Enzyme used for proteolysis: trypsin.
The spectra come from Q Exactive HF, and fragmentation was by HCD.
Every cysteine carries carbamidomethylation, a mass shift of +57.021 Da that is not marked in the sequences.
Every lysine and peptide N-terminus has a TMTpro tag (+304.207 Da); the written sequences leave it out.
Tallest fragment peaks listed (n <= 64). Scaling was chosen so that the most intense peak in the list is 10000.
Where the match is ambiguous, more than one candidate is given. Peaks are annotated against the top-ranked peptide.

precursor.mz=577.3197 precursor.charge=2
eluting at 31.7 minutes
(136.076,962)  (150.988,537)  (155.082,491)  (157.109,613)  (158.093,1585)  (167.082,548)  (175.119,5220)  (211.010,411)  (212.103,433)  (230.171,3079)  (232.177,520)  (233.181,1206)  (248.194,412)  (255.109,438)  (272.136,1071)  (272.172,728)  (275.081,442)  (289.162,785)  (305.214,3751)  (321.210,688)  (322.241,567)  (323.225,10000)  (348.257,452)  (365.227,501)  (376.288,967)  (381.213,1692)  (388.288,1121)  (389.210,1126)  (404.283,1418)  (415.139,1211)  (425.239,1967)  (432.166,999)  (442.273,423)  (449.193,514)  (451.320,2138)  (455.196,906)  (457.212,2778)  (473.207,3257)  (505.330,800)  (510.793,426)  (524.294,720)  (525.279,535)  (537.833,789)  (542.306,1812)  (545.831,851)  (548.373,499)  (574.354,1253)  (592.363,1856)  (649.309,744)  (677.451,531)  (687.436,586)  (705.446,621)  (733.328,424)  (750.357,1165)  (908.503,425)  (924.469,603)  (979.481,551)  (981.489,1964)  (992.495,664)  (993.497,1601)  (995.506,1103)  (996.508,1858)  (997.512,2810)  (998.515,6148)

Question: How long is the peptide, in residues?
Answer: 7 amino acid residues.

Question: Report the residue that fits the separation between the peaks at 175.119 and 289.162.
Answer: Difference 114.043, in line with asparagine (N) (residue mass 114.043).

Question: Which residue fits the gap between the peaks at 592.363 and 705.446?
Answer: gap=113.083; residue=leucine or isoleucine (L/I); residue mass=113.084

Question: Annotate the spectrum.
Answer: 157.109 is y1-H2O, 158.093 is y1-NH3, 175.119 is y1, 272.136 is y2-NH3, 289.162 is y2, 305.214 is whole tag, 376.288 is a1, 404.283 is b1, 432.166 is y3-NH3, 449.193 is y3, 505.330 is b2, 574.354 is b3-H2O, 592.363 is b3, 649.309 is y5, 677.451 is a4, 687.436 is b4-H2O, 705.446 is b4, 733.328 is y6-NH3, 750.357 is y6

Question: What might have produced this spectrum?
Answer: VTSLCNR [high, 99%]

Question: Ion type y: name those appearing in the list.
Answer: y1, y2, y3, y5 and y6.

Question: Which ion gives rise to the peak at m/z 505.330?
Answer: It is b2 at m/z 505.330: the first 2 residues (VT), charge 1+.